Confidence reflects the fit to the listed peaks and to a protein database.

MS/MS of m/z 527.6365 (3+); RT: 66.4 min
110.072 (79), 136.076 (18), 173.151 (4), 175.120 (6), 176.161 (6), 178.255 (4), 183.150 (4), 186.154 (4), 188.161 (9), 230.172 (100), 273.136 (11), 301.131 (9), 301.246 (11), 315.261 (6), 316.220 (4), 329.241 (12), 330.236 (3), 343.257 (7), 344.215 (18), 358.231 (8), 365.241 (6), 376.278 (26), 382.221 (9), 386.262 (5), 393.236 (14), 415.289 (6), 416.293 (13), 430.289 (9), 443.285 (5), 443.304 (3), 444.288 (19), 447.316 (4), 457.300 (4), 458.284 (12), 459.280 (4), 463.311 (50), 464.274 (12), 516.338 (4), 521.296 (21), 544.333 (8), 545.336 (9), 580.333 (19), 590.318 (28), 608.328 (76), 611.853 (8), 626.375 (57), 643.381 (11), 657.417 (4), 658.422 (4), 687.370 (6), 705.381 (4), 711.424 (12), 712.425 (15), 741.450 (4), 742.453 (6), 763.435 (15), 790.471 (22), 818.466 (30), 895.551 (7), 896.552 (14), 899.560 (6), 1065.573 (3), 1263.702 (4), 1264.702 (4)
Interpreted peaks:
376.278	y1 +K[TMT6plex]
463.311	y2 +S
626.375	y3 +Y
763.435	y4 +H
382.221	y4^2
393.236	b1 +[TMT6plex]-Y
464.274	b2 +A
521.296	b3 +G
608.328	b4 +S
705.381	b5 +P
818.466	b6 +I
590.318	b4-H2O
687.370	b5-H2O
365.241	a1
580.333	a4
790.471	a6
273.136	internal HY-CO
301.131	internal HY
110.072	immonium H
136.076	immonium Y
230.172	intact tag
Sequences that fit:
1. [TMT6plex]-YAGSPIHYSK[TMT6plex] (99%)
Modifications: a TMT 6/10/11-plex tag on the N-terminus and a TMT 6/10/11-plex tag on K10 | Chemical formula: C68[13C]8H115N15[15N]2O19 | Mass error: +7.1 ppm | Share of listed intensity explained: 66% | Bonds covered: 9 of 9 | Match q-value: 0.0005 | Protein match: Nuclease SbcCD subunit D (sbcD, B8FW37) | Protein's organism: Desulfitobacterium hafniense | Stretches of unproven order: none

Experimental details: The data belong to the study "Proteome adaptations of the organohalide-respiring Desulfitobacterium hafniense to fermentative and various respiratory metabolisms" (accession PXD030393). The material is from Desulfitobacterium hafniense DCB-2. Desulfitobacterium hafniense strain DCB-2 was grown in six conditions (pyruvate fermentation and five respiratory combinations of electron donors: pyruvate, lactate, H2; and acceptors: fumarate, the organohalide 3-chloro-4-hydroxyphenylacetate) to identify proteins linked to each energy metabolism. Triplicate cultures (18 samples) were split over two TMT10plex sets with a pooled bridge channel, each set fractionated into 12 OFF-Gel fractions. Experimental condition: strain: DCB-2; material: cells; extract: OFF-Gel peptide fraction; fraction: 12. Digestion protease: trypsin. Recorded with HCD fragmentation (instrument: Orbitrap Fusion Lumos).